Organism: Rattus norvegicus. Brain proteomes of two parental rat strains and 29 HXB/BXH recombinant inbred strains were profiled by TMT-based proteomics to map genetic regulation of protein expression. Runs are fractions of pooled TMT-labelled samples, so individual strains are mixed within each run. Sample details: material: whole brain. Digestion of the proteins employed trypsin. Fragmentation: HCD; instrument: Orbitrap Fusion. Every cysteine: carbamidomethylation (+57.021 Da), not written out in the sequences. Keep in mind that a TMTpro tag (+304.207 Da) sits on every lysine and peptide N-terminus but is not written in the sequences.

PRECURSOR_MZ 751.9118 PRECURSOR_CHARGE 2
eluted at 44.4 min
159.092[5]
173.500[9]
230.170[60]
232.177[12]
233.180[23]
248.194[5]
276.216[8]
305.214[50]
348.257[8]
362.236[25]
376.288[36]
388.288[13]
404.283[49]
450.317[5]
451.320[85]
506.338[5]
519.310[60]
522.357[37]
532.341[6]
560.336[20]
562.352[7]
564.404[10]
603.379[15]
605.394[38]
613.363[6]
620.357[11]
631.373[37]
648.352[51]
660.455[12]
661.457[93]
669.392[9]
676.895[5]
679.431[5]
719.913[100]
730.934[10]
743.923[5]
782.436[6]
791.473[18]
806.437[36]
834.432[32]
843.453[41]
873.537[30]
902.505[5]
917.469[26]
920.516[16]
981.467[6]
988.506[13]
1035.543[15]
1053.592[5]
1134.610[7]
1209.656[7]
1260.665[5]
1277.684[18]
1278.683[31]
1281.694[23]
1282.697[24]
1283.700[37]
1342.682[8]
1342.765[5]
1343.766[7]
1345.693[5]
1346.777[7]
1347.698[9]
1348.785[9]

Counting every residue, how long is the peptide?
7 residues in total.

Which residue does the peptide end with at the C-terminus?
Lysine, symbol K.

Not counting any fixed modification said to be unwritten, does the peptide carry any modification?
Yes. Present: oxidation on M5.

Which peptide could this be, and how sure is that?
VDEWM[+15.9949]AK
How sure: very high

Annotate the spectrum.
ion	m/z
imm W	159.092
whole tag	305.214
a1+	376.288
b1+	404.283
y1+	451.320
b2+	519.310
y2+	522.357
y3-CH4SO+	605.394
a3+	620.357
b3+	648.352
y3+	669.392
prec-CH4SO++	719.913
y4-CH4SO+	791.473
a4+	806.437
b4+	834.432
b5-CH4SO+	917.469
y5-CH4SO+	920.516
b5+	981.467
b6-CH4SO+	988.506
y6-CH4SO+	1035.543